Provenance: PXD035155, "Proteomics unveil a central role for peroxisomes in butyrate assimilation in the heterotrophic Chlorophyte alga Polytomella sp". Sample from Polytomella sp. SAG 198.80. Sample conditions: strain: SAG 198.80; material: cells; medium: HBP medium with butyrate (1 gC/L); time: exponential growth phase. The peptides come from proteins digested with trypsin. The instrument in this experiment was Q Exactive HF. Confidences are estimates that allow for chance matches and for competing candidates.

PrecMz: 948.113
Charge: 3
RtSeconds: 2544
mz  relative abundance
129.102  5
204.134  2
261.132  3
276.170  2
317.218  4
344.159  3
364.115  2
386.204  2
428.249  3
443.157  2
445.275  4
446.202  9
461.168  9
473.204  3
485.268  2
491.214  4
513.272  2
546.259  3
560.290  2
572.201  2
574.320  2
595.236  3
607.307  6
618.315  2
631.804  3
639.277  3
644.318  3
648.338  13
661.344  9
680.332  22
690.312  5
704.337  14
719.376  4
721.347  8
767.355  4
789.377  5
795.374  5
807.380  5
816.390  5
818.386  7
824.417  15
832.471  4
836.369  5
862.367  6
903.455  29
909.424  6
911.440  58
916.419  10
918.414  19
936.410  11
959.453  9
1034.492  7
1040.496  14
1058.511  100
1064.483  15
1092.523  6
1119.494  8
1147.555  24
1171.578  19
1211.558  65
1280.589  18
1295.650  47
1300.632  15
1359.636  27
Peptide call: FKPAYNPYTEPSM(ox)EIFSYSEQLGK
Confidence: near certain
Elemental formula: C131H188N28O41S | Calculated monoisotopic mass: 2841.3207 Da | Bonds covered: 12 of 23 | Neutral mass: 2841.317 Da | Order not fixed by the main ion series: F1-K2, P3-E10, P11-M13, G23-K24
Identified fragments: 1058.51 y9, 1211.56 b10, 911.44 y8, 1171.58 y10, 824.42 y7, 1300.63 y11, 704.34 b6-NH3, 1040.50 y9-H2O, 461.17 internal EPSM(ox), 661.34 y6, 446.20 internal PAYN, 816.39 y14²⁺, 836.37 b14²⁺, 129.10 y1-H2O, 807.38 y7-NH3, 317.22 y3, 491.21 internal PYTE, 445.28 y4, 644.32 y6-NH3, 428.25 y4-NH3, 276.17 b2, 204.13 y2, 364.12 internal SM(ox)E, 574.32 y5